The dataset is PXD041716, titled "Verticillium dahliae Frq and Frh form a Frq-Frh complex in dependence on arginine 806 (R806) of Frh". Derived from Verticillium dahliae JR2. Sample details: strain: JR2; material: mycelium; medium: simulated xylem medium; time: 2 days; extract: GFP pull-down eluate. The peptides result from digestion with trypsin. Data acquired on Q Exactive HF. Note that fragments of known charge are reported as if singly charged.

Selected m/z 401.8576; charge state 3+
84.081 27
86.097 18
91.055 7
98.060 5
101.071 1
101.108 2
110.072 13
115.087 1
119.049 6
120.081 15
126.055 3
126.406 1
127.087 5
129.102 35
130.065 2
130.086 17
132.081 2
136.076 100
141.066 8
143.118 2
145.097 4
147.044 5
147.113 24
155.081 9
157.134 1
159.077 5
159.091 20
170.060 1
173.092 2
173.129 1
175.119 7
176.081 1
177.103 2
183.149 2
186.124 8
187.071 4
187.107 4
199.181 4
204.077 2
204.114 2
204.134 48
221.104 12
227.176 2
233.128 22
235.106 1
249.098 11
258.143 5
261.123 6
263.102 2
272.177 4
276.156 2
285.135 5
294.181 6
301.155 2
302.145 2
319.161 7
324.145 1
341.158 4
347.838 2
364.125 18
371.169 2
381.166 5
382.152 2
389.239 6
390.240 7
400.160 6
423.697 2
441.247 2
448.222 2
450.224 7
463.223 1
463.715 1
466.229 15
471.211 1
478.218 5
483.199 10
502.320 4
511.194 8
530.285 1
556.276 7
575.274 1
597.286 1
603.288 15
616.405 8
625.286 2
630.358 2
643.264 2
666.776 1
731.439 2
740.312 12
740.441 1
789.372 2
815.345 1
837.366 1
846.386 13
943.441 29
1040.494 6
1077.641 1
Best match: YPPGWHFDGK
Conf.: 99%
PTMs: none
Calculated monoisotopic mass: 1202.5509 Da
Error: +0.1 ppm
Share of listed intensity explained: 68%
Backbone bonds with an ion: 9 of 9
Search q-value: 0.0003
Protein: NADP-dependent oxidoreductase domain-containing protein (BJF96_g1088, A0A2J8CTC6)
Taxon: Verticillium dahliae
Measured neutral mass: 1202.551 Da
Peak assignments: 147.113 y1 | 204.134 y2 | 319.161 y3 | 466.229 y4 | 603.288 y5 | 302.145 y5^2 | 789.372 y6 | 846.386 y7 | 423.697 y7^2 | 943.441 y8 | 1040.494 y9 | 261.123 b2 | 129.102 y1-H2O | 130.086 y1-NH3 | 186.124 y2-H2O | 187.107 y2-NH3 | 448.222 y4-H2O | 463.223 y8-H2O^2 | 463.715 y8-NH3^2 | 233.128 a2 | 127.087 internal PG-CO | 155.081 internal PG | 235.106 internal FD-CO | 263.102 internal FD | 285.135 internal HF | 324.145 internal WH | 341.158 internal PGW | 381.166 internal GWH | 400.160 internal HFD | 471.211 internal WHF | 478.218 internal PGWH | 575.274 internal PPGWH | 625.286 internal PGWHF | 740.312 internal PGWHFD | 84.081 K-NH3 immonium | 101.108 K immonium | 110.072 H immonium | 120.081 F immonium | 136.076 Y immonium | 159.091 W immonium